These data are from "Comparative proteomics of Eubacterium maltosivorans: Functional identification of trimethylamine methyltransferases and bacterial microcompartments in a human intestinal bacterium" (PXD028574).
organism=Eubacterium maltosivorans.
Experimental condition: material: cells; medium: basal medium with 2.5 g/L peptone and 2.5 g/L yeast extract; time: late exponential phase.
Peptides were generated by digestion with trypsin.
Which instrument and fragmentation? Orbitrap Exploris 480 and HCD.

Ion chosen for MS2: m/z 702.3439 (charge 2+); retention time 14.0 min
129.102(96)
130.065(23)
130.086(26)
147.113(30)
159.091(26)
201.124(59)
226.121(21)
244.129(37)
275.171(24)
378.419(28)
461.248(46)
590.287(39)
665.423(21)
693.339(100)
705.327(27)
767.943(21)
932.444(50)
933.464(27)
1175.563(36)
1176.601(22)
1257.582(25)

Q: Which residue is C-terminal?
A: K = lysine.

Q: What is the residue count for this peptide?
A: A total of 11 residues.

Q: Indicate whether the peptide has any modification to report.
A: No modification to report.

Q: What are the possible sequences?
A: EVDKNLDEWQK
Probability correct: 99%
Could also be: none close

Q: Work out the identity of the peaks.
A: 129.10: y(1)-H2O | 130.09: y(1)-NH3 | 147.11: y(1) | 159.09: Imm-W | 201.12: a(2) | 244.13: internal DK | 275.17: y(2) | 461.25: y(3) | 590.29: y(4) | 693.34: prec-H2O++ | 705.33: y(5) | 932.44: y(7) | 1175.56: y(9) | 1257.58: b(10)

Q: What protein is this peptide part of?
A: phosphoenolpyruvate--glycerone phosphotransferase (dhaL, A0A4V1GM94), residues 51 to 61.